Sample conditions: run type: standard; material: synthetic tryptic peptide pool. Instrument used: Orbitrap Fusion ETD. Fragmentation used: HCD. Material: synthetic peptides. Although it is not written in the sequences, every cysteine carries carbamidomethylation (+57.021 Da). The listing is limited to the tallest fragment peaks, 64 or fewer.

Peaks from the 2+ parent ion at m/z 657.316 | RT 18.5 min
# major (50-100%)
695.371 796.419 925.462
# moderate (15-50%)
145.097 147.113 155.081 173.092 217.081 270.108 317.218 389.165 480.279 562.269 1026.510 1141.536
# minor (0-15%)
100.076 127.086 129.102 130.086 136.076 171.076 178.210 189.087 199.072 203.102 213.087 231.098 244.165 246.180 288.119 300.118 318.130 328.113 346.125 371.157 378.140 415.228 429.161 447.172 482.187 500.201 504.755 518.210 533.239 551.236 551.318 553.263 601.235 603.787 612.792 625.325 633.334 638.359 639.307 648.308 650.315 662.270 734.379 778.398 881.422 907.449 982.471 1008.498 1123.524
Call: ATDTETGSAYAVK - confident
Molecular formula: C55H88N14O23
Monoisotopic mass: 1312.6147 Da
Share of listed intensity explained: 84%
Bond coverage: 10 of 12
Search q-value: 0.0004
Neutral mass: 1312.617 Da
Stretches of unproven order: A1-T2, G7-S8
Identified fragments: 147.113 (y1) | 246.180 (y2) | 317.218 (y3) | 480.279 (y4) | 551.318 (y5) | 695.371 (y7) | 796.419 (y8) | 925.462 (y9) | 1026.510 (y10) | 1141.536 (y11) | 173.092 (b2) | 288.119 (b3) | 389.165 (b4) | 518.210 (b5) | 129.102 (y1-H2O) | 130.086 (y1-NH3) | 907.449 (y9-H2O) | 1008.498 (y10-H2O) | 504.755 (y10-H2O 2+) | 1123.524 (y11-H2O) | 562.269 (y11-H2O 2+) | 612.792 (y12-H2O 2+) | 155.081 (b2-H2O) | 270.108 (b3-H2O) | 371.157 (b4-H2O) | 500.201 (b5-H2O) | 145.097 (a2) | 648.308 (precursor-H2O 2+) | 189.087 (TD-CO internal) | 199.072 (TD-H2O internal) | 203.102 (TE-CO internal) | 213.087 (TE-H2O internal) | 217.081 (TD internal) | 231.098 (TE internal) | 300.118 (TDT-H2O internal) | 318.130 (TDT internal) | 328.113 (DTE-H2O internal) | 346.125 (DTE internal) | 447.172 (TDTE internal) | 136.076 (Imm-Y)